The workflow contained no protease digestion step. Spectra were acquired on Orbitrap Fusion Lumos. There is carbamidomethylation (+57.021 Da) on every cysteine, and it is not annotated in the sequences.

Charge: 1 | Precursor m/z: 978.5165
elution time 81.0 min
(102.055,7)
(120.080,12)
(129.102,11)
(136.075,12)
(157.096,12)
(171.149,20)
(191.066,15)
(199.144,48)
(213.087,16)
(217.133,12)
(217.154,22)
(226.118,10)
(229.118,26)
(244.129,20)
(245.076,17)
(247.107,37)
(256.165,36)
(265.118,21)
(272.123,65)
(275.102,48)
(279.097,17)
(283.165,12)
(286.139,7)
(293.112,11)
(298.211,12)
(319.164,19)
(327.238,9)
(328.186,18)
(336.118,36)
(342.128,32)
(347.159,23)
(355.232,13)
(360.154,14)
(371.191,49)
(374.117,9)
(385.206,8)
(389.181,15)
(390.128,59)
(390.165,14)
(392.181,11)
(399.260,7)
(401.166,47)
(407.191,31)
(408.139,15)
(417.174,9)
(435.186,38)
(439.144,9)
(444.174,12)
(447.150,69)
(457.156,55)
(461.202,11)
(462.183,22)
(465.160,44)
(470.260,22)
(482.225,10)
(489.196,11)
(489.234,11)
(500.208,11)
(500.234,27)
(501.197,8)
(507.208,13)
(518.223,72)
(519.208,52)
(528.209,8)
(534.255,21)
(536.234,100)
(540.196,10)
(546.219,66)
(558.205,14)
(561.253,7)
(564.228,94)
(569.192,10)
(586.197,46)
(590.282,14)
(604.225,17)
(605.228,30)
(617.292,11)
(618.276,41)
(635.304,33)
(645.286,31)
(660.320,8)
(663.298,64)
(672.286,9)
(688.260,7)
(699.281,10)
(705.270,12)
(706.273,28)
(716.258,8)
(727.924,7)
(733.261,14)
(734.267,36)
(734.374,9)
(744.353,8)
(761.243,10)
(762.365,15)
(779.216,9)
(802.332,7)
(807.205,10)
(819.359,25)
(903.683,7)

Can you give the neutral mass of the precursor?
Taking the proton mass 1.00728 off the m/z and then multiplying by 1 gives 977.509 Da.

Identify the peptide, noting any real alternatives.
{"EYDGVVVVV": 0.99}

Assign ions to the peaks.
a5 536.234
b5 564.228
b4-H2O 447.150
b5-H2O 546.219
internal-DGV 272.123
b6 663.298
internal-DGVV 371.191
y2-H2O 199.144
b4 465.160
internal-YDGV 435.186
internal-GVV 256.165
internal-YDG 336.118
a6 635.304
b6-H2O 645.286
y2 217.154
a2 265.118
b7 762.365
b3 408.139
internal-GVVV 355.232
imm(Y) 136.075
y3-H2O 298.211
b2 293.112
a7 734.374
b7-H2O 744.353
a1 102.055

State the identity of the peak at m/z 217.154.
At m/z 217.154 the ion is y2, which denotes the last 2 residues (VV), charge 1+.